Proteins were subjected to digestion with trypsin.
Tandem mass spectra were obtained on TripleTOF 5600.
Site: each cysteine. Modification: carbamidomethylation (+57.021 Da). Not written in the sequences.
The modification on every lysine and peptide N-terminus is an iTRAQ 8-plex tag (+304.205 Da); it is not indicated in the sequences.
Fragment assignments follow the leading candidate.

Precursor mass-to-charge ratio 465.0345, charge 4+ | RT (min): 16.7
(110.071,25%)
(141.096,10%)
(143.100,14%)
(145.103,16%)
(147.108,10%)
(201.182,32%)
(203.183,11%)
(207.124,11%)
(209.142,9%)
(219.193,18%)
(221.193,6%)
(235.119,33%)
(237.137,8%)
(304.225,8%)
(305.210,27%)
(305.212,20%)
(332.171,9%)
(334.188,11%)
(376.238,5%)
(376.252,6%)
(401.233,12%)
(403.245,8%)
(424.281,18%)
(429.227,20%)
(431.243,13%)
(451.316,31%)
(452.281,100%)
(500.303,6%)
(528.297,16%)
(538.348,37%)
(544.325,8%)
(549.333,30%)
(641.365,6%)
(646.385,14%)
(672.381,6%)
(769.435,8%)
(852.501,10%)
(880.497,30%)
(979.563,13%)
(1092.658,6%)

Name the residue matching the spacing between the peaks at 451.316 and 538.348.
The two peaks differ by 87.032; this matches serine (S), residue mass 87.032.

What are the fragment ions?
451.316 -> y1 +K; 538.348 -> y2 +S; 452.281 -> b1 +F; 549.333 -> b2 +P; 646.385 -> b3 +P; 880.497 -> b5 +PH; 979.563 -> b6 +V; 1092.658 -> b7 +I; 424.281 -> a1; 852.501 -> a5; 207.124 -> PH-CO internal; 235.119 -> PH internal; 332.171 -> PPH internal; 334.188 -> PHV internal; 429.227 -> PPPH internal; 544.325 -> PPHVI internal; 672.381 -> PPHVIQ internal; 110.071 -> H immonium; 305.212 -> whole tag

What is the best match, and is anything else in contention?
{"FPPPHVIQVSK": 0.99}

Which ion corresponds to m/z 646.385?
The ion observed at m/z 646.385 is b3. It represents the first 3 residues (FPP), charge 1+.